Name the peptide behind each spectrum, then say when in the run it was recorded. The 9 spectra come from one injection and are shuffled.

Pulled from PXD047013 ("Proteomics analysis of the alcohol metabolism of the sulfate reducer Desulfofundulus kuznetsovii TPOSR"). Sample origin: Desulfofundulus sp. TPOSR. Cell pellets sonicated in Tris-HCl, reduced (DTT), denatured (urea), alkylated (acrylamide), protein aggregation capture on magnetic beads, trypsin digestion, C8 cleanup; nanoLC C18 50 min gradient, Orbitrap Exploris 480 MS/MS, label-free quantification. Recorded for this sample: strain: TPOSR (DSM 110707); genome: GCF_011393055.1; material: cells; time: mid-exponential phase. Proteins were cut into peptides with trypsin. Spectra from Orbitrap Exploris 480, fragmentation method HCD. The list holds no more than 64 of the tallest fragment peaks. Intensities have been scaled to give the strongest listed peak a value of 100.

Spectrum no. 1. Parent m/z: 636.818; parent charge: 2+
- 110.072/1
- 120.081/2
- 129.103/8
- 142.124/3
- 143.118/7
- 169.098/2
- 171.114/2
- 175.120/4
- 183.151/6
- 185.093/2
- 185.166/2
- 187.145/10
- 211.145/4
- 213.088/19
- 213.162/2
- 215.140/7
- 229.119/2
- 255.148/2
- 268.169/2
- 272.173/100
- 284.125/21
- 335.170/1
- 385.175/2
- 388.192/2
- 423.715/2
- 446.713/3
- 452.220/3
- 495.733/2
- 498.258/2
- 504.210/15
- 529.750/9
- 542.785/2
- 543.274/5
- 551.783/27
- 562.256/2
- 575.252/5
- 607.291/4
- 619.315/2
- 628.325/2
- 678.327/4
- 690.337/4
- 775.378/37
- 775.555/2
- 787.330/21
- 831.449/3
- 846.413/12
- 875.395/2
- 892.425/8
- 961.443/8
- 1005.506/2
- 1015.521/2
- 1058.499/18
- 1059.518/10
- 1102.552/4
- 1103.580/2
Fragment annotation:
int AP 169.10
y1 175.12
int PD-CO 185.09
a2 187.15
int PD 213.09
b2 215.14
y2-NH3 255.15
y2 272.17
int PDA 284.13
int TPDA 385.18
y7++ 388.19
y8++ 423.72
b5 498.26
int PAGYD 504.21
y10++ 529.75
y5 607.29
y6 678.33
y7 775.38
y8 846.41
y9 961.44
y10 1058.50
Ranking:
- LTPDAPAGYDPR [99%]
Eluted at 17.7 min

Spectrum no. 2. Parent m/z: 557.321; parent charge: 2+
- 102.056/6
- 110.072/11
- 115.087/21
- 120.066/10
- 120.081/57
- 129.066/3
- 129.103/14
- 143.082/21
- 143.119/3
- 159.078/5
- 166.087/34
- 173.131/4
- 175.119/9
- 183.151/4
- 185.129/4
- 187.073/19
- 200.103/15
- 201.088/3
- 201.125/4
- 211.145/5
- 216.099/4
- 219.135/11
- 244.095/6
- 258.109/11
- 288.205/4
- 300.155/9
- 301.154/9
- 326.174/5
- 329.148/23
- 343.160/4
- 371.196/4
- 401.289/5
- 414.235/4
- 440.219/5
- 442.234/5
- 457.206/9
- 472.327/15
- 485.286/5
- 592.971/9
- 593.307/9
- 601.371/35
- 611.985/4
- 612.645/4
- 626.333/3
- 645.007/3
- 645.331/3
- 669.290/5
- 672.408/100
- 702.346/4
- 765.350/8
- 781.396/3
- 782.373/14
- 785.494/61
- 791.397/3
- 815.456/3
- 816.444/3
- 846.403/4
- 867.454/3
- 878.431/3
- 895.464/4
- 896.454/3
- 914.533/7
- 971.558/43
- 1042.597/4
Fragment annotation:
imm. E 102.06
a2 115.09
int AG 129.07
b2 143.08
int GE-CO 159.08
y1 175.12
int IA 185.13
int GE 187.07
b3 200.10
int AE 201.09
int AGE 258.11
y2 288.21
int GEI 300.16
a4 301.15
b4 329.15
int AGEI 371.20
y3 401.29
a5 414.24
b5 442.23
y4 472.33
y5 601.37
y6 672.41
y7 785.49
y8 914.53
y9 971.56
y10 1042.60
Ranking:
- AAGEIAEAILR [99%]
Eluted at 29.4 min

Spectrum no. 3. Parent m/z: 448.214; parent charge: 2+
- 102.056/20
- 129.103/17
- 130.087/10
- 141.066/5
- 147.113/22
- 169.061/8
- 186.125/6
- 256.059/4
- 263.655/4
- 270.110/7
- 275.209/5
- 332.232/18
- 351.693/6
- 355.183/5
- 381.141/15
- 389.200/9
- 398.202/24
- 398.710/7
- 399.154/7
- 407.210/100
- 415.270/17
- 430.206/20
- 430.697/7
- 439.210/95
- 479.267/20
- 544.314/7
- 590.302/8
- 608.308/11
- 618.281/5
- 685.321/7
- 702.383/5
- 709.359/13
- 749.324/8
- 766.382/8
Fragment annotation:
a1 102.06
y1-H2O 129.10
y1-NH3 130.09
y1 147.11
b2-H2O 169.06
int GK 186.13
b3-H2O 270.11
y2 275.21
y3 332.23
y6++ 355.18
b4-H2O 399.15
y4-CH4SO 415.27
prec-H2O++ 439.21
y4 479.27
y5-CH4SO 544.31
y5-H2O 590.30
y5 608.31
b7-CH4SO 685.32
y7-CH4SO 702.38
y6 709.36
b7 749.32
y7 766.38
Ranking:
- EGTEM[Oxidation]GKK [99%]
Eluted at 5.3 min

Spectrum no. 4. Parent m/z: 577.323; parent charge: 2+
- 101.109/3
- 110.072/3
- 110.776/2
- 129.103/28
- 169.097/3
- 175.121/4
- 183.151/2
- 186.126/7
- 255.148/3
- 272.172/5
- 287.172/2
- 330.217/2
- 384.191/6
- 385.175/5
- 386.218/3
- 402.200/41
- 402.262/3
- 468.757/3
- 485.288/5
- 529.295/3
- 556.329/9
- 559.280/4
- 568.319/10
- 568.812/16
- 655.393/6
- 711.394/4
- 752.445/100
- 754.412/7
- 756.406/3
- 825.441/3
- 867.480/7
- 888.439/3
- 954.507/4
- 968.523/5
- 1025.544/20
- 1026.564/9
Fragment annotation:
a1 101.11
b2-NH3 169.10
y1 175.12
b2 186.13
y2-NH3 255.15
y2 272.17
b3 287.17
b4-H2O 384.19
b4-NH3 385.18
y3 386.22
b4 402.20
y4 485.29
y5 556.33
prec-H2O++ 568.32
prec-NH3++ 568.81
y6 655.39
y7 752.45
y8 867.48
y9 968.52
y10 1025.54
Ranking:
- KGTDPVAVNPR [99%]
Eluted at 9.2 min

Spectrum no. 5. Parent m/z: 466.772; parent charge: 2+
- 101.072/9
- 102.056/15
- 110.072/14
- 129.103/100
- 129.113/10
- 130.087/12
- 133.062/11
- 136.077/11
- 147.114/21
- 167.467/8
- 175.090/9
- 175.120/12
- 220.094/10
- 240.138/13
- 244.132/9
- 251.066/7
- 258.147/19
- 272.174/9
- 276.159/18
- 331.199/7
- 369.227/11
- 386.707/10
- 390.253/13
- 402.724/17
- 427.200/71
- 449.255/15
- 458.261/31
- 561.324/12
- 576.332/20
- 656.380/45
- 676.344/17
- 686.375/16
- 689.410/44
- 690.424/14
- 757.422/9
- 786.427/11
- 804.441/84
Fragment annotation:
y1-H2O 129.10
imm. R 129.11
y1-NH3 130.09
y1 147.11
b2 244.13
y3 390.25
y6++ 402.72
prec-NH3++ 458.26
y4 576.33
y5 689.41
b6 786.43
y6 804.44
Ranking:
- KDLWSRK [95%]
Eluted at 9.9 min

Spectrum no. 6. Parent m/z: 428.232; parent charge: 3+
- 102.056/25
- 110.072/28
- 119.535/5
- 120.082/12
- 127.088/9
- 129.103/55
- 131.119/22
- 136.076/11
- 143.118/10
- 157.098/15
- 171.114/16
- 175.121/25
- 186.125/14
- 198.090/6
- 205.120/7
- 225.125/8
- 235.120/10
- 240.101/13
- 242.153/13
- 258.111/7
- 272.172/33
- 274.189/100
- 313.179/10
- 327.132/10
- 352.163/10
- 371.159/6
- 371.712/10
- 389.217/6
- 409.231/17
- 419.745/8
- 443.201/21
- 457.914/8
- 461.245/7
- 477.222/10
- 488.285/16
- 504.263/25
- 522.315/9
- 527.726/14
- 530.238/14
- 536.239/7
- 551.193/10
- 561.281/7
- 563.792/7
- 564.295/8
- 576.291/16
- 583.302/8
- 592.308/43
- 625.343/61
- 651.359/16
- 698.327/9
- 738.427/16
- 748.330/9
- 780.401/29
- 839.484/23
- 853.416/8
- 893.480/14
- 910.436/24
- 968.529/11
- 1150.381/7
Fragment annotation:
imm. E 102.06
imm. H 110.07
a2 129.10
b2 157.10
y1 175.12
a3 186.13
y2 274.19
y5++ 313.18
int HVD 352.16
y3 389.22
y4 488.29
y10++ 563.79
y10++ M+1 564.30
y11-H2O++ 583.30
y11++ 592.31
y5 625.34
y6 738.43
y7 839.48
y8 968.53
Ranking:
- VGGTETIHVDVR [99%]
Eluted at 16.2 min

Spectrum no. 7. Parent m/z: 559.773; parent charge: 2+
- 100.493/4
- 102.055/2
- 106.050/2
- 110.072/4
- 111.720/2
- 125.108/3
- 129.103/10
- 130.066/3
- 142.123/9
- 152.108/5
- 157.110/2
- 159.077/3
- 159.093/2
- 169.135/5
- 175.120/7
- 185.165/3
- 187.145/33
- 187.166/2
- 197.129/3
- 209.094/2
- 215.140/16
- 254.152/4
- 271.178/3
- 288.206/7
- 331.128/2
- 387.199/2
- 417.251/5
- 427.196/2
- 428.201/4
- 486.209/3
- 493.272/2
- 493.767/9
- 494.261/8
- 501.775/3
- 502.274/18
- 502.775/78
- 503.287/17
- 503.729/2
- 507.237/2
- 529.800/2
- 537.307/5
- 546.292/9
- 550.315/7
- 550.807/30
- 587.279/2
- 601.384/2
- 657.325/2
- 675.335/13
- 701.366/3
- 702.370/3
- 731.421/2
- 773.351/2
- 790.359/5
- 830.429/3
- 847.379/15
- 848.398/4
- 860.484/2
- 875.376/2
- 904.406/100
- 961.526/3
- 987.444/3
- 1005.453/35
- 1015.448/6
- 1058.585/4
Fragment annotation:
imm. E 102.06
y1-H2O 157.11
int TG 159.08
y1 175.12
a2 187.15
b2-H2O 197.13
b2 215.14
b3-H2O 254.15
y2-NH3 271.18
y2 288.21
int TGGD 331.13
y3 417.25
y4 546.29
y5-H2O 657.33
y5 675.34
y6 790.36
y7 847.38
y8 904.41
y9-H2O 987.44
y9 1005.45
Ranking:
- LTGGDEEELR [99%]
Eluted at 13.2 min

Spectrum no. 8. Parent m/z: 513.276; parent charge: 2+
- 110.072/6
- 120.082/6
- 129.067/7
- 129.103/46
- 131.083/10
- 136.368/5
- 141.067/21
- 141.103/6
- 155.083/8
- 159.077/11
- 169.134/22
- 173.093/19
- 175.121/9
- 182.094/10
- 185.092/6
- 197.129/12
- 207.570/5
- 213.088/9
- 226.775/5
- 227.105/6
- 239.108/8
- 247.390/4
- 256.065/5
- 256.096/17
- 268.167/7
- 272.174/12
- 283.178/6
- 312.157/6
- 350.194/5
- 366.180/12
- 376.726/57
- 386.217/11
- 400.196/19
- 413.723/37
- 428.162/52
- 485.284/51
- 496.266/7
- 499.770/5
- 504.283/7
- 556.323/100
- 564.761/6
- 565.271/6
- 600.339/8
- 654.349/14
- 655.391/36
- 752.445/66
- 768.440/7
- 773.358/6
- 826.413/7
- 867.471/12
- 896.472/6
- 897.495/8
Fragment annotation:
a2 131.08
b2-H2O 141.07
b2 159.08
int PV-CO 169.13
y1 175.12
int DP-CO 185.09
int PV 197.13
int DP 213.09
b3-H2O 256.10
int PVA 268.17
y2 272.17
int DPV 312.16
y7++ 376.73
y3 386.22
y4 485.28
y5 556.32
y6 655.39
y7 752.45
y8 867.47
Ranking:
- GTDPVAVNPR [99%]
Eluted at 11.8 min

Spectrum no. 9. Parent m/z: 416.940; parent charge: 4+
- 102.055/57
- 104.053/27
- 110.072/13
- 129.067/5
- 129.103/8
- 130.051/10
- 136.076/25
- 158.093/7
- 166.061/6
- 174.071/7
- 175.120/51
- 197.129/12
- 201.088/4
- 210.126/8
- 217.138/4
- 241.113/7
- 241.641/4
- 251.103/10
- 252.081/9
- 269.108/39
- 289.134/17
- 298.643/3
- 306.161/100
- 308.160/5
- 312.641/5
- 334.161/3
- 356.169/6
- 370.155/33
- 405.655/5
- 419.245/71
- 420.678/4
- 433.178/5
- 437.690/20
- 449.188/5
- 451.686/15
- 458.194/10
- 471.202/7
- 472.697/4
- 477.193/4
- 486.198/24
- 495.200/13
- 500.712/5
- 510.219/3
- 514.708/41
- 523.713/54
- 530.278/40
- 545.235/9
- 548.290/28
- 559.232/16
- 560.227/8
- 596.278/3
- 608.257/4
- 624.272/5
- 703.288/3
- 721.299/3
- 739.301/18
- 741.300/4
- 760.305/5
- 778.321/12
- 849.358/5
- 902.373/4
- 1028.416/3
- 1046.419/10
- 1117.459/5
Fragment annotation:
imm. E 102.06
imm. M 104.05
imm. H 110.07
int GA 129.07
imm. Y 136.08
y1-NH3 158.09
y1 175.12
int AE 201.09
y3++ 210.13
a2 241.11
int YS 251.10
b2 269.11
y2-NH3 289.13
y2 306.16
b5++ 312.64
b6++ 370.16
y3 419.25
b7++ 451.69
int FAHD 471.20
b8-H2O++ 486.20
b8++ 495.20
b9-H2O++ 514.71
b9++ 523.71
y4-H2O 530.28
y4 548.29
b10++ 559.23
a5 596.28
b5 624.27
b6 739.30
b7 902.37
b9-H2O 1028.42
b9 1046.42
b10 1117.46
Ranking:
- MHFAHDYSGAEIMR [99%]
Eluted at 19.7 min